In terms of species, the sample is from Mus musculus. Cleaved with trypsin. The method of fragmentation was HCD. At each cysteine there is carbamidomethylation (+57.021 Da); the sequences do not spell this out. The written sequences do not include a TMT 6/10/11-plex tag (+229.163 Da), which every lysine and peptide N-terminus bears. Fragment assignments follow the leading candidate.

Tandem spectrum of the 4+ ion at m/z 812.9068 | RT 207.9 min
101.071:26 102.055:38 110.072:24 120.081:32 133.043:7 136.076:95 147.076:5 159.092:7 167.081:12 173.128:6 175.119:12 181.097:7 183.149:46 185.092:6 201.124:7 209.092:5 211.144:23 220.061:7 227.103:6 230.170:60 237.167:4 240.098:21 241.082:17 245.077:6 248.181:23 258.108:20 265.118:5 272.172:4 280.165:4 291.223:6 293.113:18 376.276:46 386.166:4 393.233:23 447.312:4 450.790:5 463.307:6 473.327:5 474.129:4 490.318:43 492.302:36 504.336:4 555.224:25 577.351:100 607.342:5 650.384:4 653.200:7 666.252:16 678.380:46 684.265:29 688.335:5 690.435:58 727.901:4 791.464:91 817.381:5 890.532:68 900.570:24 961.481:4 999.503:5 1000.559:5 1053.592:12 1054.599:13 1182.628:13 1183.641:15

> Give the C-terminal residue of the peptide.
The residue is lysine (K).

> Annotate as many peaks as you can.
376.28 (y1), 490.32 (y2), 577.35 (y3), 690.44 (y4), 900.57 (y6), 450.79 (y6^2), 393.23 (b1), 492.30 (b2), 678.38 (b3), 791.46 (b4), 890.53 (b5), 1053.59 (b6), 650.38 (a3), 173.13 (int. LS-CO), 183.15 (int. PL-CO), 201.12 (int. LS), 209.09 (int. EP-H2O), 211.14 (int. PL), 227.10 (int. EP), 240.10 (int. EQ-H2O), 245.08 (int. DE), 258.11 (int. EQ), 265.12 (int. YE-CO), 293.11 (int. YE), 386.17 (int. QEQ), 653.20 (int. PLS[Phospho]CD), 101.07 (immonium Q), 102.06 (immonium E), 133.04 (immonium C(cam)), 136.08 (immonium Y), 159.09 (immonium W), 230.17 (intact tag), 1054.60 (b6+i)

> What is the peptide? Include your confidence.
YVWLVYEQEQPLS[Phospho]CDEPILSNK (98%)

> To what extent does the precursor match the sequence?
The calculated m/z comes out at 812.9052, for an error of +1.9 ppm.